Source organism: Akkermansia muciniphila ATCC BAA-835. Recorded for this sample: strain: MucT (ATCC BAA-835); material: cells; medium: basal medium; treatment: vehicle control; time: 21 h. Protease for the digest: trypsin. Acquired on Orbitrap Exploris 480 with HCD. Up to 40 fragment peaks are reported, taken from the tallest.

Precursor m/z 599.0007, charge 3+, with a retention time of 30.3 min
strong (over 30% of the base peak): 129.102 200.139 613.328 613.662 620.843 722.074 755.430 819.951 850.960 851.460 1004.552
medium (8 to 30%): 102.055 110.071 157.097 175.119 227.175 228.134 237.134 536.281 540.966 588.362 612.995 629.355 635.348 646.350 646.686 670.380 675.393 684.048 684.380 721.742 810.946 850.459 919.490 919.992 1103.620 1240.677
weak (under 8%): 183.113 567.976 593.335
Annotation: immonium E (102.06), immonium H (110.07), a2 (129.10), b2 (157.10), y1 (175.12), internal VH (237.13), y4 (588.36), y10²⁺ (620.84), y11²⁺ (670.38), y5 (675.39), y13²⁺ (755.43), b15²⁺ (810.95), y14²⁺ (819.95), y8 (1004.55), y9 (1103.62), y10 (1240.68)
Best match: GVEGLVHVSELSWVKR
Estimated confidence: almost certain
Alternative assignments: none in contention
Molecular formula: C81H131N23O23; Calculated monoisotopic mass: 1793.9788 Da; Precursor error: +0.8 ppm; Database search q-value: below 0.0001; Species: Akkermansia muciniphila; Observed mass: 1793.980 Da